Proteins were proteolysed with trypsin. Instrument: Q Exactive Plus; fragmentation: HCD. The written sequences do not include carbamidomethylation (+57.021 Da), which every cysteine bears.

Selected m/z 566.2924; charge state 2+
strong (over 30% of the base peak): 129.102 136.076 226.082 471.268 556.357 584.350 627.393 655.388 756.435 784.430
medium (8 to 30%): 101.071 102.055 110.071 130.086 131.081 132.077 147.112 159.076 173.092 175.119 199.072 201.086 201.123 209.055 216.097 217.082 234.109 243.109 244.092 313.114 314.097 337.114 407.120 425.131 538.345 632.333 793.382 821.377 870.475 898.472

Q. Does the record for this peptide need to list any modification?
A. No, there is none to report.

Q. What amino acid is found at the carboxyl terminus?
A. S, that is, serine.

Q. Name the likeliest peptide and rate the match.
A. RVSAGLAENQS - very strong, 99%

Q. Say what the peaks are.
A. Imm-Q at 101.071; Imm-E at 102.055; y2-18 at 216.097; y2-17 at 217.082; y2 at 234.109; b5 at 471.268; a6 at 556.357; b6 at 584.350; a7 at 627.393; b7 at 655.388; a8 at 756.435; b8 at 784.430; a9 at 870.475; b9 at 898.472